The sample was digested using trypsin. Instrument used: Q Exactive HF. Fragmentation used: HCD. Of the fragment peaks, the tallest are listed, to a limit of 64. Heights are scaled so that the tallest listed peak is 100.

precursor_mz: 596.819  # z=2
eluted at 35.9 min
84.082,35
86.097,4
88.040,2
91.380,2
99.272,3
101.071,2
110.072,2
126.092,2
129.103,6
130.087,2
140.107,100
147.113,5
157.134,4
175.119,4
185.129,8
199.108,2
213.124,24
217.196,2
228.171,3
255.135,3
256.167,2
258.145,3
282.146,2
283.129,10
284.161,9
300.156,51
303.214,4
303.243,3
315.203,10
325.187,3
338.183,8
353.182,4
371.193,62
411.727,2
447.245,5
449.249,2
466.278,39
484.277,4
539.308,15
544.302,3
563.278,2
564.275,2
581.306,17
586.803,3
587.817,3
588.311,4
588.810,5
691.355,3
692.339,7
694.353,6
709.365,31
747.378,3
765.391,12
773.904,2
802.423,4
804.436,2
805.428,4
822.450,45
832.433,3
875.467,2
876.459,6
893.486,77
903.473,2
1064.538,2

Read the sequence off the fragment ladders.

The precursor ion at m/z 596.819 carries charge 2+, so its neutral mass is 1191.623 Da.

In the y series, reading runs from the C-terminus and begins at water plus a proton (19.018):
y1 147.113: +128.095 = K
y2 303.214: +156.101 = R
y3 466.278: +163.064 = Y
y4 581.306: +115.028 = D
y5 709.365: +128.059 = Q
y6 822.450: +113.085 = L/I
y7 893.486: +71.036 = A
Taking the last y ion from MH+ leaves 299.14 = perhaps L/I + W (order unknown)

The b ladder begins at 1.007 (a proton) and is read from the N-terminus:
b2 300.156: +299.149 = perhaps L/I + W (order unknown)
b3 371.193: +71.037 = A
b4 484.277: +113.084 = L/I

Result: [299.149 Da]ALQDYRK, incomplete where a mass is shown. L stands for leucine or isoleucine, which have the same mass.

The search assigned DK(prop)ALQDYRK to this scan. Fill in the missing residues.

299.149 = DK(prop) (calculated 299.148)
The whole peptide comes to 1191.625 Da, against 1191.623 measured.

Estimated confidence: probable, 90%
Assigned peaks: imm(K-NH3) 84.08, imm(L/I) 86.10, a1 88.04, imm(Q) 101.07, y1-H2O 129.10, y1-NH3 130.09, y1 147.11, AL-CO internal 157.13, AL internal 185.13, K(prop)A-CO internal 228.17, K(prop)A internal 256.17, b2-H2O 282.15, b2-NH3 283.13, b2 300.16, y2 303.21, b3-H2O 353.18, b3 371.19, y6^2 411.73, y7^2 447.25, y3-NH3 449.25, y3 466.28, b4 484.28, y8^2 539.31, y4-NH3 564.28, y4 581.31, precursor-H2O^2 587.82, precursor-NH3^2 588.31, precursor-NH3^2 iso1 588.81, y5-H2O 691.36, y5-NH3 692.34, y5 709.37, y6-H2O 804.44, y6-NH3 805.43, y6 822.45, y7-NH3 876.46, y7 893.49